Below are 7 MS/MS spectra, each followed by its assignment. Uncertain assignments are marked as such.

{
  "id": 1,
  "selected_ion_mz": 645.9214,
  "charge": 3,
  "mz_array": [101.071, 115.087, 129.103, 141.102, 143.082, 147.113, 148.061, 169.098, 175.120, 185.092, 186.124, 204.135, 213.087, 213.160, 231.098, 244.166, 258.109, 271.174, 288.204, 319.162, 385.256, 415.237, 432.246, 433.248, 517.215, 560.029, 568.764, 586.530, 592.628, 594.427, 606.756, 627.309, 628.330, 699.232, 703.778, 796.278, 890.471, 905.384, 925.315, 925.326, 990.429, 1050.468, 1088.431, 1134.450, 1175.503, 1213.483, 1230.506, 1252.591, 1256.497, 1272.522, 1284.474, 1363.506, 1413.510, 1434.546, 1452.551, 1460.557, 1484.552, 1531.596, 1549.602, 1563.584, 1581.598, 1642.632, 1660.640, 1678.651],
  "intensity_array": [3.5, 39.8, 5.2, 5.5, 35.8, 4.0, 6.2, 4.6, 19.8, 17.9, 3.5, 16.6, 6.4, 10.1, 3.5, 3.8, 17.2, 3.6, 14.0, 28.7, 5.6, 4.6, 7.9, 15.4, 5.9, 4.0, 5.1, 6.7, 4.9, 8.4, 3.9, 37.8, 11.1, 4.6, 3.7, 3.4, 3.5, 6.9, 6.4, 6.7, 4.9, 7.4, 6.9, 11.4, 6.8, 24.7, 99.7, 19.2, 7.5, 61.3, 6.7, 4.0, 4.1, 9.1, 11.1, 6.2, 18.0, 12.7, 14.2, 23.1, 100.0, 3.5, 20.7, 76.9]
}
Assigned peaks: 1549.602 is y14 | 1678.651 is y15 +E | 258.109 is b3 +GAE | 1230.506 is b11 | 1531.596 is y14-H2O | 1660.640 is y15-H2O | 1213.483 is b11-NH3 | 606.756 is b11-H2O++ | 101.071 is a2
Assignment: GAEEGEDDRDRANGQDDS
Estimated confidence: 0.60

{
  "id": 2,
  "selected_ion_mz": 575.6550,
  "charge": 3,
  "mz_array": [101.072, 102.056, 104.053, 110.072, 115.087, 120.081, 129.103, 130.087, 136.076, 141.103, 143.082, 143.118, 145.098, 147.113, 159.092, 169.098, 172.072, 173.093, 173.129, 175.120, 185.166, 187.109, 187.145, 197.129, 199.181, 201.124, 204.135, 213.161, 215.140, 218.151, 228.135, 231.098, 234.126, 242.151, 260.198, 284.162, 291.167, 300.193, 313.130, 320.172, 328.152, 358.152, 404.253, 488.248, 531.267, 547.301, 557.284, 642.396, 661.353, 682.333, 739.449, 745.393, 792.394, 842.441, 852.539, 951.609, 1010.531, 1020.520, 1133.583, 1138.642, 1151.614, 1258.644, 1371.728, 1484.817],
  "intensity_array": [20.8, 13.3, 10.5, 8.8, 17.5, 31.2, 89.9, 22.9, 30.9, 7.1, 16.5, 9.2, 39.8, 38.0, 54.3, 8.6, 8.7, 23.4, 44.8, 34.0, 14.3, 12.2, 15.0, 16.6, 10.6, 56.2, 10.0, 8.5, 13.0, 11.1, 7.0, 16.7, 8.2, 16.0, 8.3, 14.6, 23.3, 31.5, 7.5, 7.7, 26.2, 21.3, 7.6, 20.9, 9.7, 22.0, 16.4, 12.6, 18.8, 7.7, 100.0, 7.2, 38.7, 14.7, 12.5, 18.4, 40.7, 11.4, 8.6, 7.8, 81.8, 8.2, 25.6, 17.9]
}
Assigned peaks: 175.120 is y1 +R | 488.248 is y4 +PSE | 745.393 is y7 +SGL | 842.441 is y8 +P | 1010.531 is y10 +PA | 173.093 is b2 +TA | 145.098 is a2 | 102.056 is immonium E
Assignment: TASTLLKPAPSGLPSER
Estimated confidence: 0.90
Precursor error: -2.1 ppm
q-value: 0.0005
Order not shown by the fragments: T1-A2, S3-K7, P8-A9, S11-L13, P14-E16

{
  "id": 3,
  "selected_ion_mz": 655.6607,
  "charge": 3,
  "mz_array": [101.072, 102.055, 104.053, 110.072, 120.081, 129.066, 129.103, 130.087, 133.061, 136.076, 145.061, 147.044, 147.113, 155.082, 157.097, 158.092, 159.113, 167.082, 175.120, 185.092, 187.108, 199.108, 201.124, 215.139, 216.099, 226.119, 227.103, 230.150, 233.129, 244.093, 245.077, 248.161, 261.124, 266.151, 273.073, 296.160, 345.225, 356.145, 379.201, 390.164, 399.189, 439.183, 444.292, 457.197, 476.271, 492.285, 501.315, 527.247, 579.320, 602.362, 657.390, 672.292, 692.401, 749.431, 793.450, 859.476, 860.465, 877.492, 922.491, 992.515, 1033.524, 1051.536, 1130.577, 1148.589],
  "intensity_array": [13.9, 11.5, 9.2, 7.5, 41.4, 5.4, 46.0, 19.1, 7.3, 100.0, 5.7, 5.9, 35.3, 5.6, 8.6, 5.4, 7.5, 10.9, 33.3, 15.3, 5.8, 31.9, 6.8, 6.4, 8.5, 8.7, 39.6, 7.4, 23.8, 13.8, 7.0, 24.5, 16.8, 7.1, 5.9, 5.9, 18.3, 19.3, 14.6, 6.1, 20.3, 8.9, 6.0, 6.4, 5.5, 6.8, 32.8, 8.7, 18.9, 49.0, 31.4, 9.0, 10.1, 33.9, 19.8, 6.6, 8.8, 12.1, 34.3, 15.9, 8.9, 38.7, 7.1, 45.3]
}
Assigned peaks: 175.120 is y1 +R | 345.225 is y3 +GI | 444.292 is y4 +V | 501.315 is y5 +G | 602.362 is y6 +T | 749.431 is y7 +F | 877.492 is y8 +Q | 992.515 is y9 +D | 145.061 is b2 +GS | 158.092 is y1-NH3 | 859.476 is y8-H2O | 860.465 is y8-NH3 | 672.292 is b8-H2O | 390.164 is int(SQSS) | 399.189 is int(PSVD) | 527.247 is int(PSVDQ) | 101.072 is immonium Q | 120.081 is immonium F
Assignment: GSGSQSSVPSVDQFTGVGIR
Estimated confidence: 0.90
Precursor error: +0.2 ppm
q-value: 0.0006
Order not shown by the fragments: G1-S2, G3-V11, G18-I19

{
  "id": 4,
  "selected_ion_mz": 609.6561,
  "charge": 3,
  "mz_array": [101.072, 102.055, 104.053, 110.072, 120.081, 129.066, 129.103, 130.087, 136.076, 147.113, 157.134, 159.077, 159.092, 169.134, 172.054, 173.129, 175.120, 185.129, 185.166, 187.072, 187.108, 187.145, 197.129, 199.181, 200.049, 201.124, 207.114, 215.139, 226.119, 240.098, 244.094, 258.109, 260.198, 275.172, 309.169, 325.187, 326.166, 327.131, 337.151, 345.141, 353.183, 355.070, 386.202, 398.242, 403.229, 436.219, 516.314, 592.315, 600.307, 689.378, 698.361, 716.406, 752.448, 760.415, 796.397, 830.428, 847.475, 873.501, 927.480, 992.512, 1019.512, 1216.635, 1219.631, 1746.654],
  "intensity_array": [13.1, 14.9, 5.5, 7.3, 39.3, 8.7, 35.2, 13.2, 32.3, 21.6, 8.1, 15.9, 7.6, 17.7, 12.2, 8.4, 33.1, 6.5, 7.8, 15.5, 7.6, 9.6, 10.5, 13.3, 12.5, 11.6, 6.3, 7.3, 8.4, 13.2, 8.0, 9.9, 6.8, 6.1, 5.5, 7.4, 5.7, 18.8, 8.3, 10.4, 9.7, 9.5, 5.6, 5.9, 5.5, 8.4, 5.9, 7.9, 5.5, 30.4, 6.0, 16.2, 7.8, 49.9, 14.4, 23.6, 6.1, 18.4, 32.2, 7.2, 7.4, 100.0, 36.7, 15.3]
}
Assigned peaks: 147.113 is y1 +K | 129.103 is y1-H2O | 130.087 is y1-NH3 | 101.072 is a1 | 102.055 is immonium E
Assignment: QLVRDNADLRC(cam)ELPK
Estimated confidence: 0.60
Alternatives: QEAEQLRNQIQDARK, 0.05

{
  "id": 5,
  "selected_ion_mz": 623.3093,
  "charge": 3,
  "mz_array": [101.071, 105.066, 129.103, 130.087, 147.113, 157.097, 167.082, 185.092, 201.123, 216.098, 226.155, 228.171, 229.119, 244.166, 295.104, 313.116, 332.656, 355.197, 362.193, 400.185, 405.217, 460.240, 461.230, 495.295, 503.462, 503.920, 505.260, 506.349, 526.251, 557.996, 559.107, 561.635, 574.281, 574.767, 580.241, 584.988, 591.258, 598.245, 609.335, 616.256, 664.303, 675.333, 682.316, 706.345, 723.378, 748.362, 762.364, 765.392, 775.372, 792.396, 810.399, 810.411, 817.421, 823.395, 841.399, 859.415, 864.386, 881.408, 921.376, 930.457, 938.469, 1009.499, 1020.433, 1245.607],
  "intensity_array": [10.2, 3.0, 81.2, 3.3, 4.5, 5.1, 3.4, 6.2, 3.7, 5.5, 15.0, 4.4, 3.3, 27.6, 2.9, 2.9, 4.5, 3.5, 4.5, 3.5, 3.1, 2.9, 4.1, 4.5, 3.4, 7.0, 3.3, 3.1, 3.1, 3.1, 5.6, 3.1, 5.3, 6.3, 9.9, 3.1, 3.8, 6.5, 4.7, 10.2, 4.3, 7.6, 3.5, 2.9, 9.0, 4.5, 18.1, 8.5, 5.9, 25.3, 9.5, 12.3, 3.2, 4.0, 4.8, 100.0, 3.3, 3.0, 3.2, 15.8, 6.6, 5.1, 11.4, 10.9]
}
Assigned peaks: 147.113 is y1 +K | 244.166 is y2 +P | 460.240 is y4 +SE | 574.281 is y5 +N | 675.333 is y6 +T | 762.364 is y7 +S | 859.415 is y8 +P | 930.457 is y9 +A | 226.155 is b2 +KP | 495.295 is b5 +PTA | 609.335 is b6 +N | 723.378 is b7 +N | 362.193 is b7++ | 810.411 is b8 +S | 938.469 is b9 +Q | 1009.499 is b10 +A | 505.260 is b10++ | 748.362 is b15++ | 129.103 is y1-H2O | 130.087 is y1-NH3 | 355.197 is y3-H2O | 841.399 is y8-H2O | 105.066 is b2-NH3++ | 792.396 is b8-H2O | 461.230 is b9-NH3++ | 157.097 is int(PS-CO) | 167.082 is int(PS-H2O) | 185.092 is int(PS) | 216.098 is int(SQ) | 400.185 is int(PSTN) | 616.256 is int(PSTNSE) | 101.071 is immonium Q
Assignment: KPPTANNSQAPSTNSEPK
Estimated confidence: 0.99
Precursor error: -0.6 ppm
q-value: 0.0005
Order not shown by the fragments: K1-P2, P3-A5

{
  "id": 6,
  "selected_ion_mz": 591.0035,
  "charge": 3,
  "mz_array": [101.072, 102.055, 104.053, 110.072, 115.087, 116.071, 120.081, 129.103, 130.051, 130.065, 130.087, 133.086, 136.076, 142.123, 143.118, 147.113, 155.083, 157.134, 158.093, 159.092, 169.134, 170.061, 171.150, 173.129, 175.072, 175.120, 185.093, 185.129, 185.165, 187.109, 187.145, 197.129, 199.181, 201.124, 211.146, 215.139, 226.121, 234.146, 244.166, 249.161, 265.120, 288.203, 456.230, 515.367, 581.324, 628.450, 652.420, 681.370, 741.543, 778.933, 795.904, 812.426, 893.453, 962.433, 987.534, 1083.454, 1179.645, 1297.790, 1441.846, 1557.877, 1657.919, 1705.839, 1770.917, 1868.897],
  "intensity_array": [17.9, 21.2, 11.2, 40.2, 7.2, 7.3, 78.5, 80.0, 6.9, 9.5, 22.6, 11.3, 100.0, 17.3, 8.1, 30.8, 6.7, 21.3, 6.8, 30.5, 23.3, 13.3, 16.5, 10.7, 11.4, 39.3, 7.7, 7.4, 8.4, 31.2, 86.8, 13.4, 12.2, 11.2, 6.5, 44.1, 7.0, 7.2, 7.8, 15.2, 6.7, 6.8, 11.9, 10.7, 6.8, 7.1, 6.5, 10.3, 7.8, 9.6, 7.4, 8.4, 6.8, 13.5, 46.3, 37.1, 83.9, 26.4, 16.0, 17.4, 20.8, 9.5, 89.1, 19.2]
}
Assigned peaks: 147.113 is y1 +K | 515.367 is y4 +VLR | 628.450 is y5 +L | 741.543 is y6 +L | 1297.790 is y11 | 1441.846 is y13 +GS | 778.933 is y14++ +D | 1657.919 is y15 +T | 215.139 is b2 +IT | 129.103 is y1-H2O | 130.087 is y1-NH3 | 197.129 is b2-H2O | 187.145 is a2 | 102.055 is immonium E
Assignment: ITDGSPSKEDLLVLRK
Estimated confidence: 0.99
Precursor error: -0.0 ppm
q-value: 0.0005
Order not shown by the fragments: G4-S5, P6-D10, V13-R15

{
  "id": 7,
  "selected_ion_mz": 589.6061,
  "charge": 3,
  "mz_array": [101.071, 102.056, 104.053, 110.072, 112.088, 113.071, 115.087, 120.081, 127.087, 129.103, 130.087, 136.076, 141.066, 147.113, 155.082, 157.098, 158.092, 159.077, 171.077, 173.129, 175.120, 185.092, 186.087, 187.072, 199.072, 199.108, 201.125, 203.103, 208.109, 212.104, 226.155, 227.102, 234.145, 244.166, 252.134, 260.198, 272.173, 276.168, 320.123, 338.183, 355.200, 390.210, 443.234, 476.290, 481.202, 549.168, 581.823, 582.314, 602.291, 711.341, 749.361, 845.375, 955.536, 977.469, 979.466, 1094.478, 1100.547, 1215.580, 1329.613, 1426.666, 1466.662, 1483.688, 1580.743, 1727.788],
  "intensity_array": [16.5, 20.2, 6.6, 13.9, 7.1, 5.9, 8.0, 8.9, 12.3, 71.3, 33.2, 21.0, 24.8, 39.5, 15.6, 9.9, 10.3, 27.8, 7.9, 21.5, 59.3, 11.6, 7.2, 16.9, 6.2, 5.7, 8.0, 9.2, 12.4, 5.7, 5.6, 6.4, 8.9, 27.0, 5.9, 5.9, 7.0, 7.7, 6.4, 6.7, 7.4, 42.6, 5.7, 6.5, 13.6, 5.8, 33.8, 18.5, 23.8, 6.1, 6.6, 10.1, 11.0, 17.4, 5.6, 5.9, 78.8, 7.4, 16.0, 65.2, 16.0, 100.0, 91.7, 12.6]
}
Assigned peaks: 175.120 is y1 +R | 390.210 is y4 +GSA | 602.291 is y6 +PD | 845.375 is y9 +GGE | 1100.547 is y11 +VR | 1215.580 is y12 +D | 1329.613 is y13 +N | 1426.666 is y14 +P | 1483.688 is y15 +G | 1580.743 is y16 +P | 187.072 is b2 +GE | 979.466 is b10 | 158.092 is y1-NH3 | 1466.662 is y15-NH3 | 159.077 is a2 | 127.087 is int(PG-CO) | 155.082 is int(PG) | 199.108 is int(EP-CO) | 212.104 is int(PN) | 227.102 is int(EP) | 252.134 is int(PGP) | 481.202 is int(PGPND) | 102.056 is immonium E | 112.088 is immonium R-NH3
Assignment: GEPGPNDVRGGEPDGSAR
Estimated confidence: 0.99
Precursor error: -0.8 ppm
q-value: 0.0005
Order not shown by the fragments: G1-E2, V8-R9, G11-E12, P13-D14, G15-A17

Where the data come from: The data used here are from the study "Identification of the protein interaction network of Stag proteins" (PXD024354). The sample was obtained from Homo sapiens. Peptides were produced with trypsin as the protease. Instrument | Q Exactive. Multiply charged fragments may be listed at their singly charged m/z, since the data were charge-deconvoluted.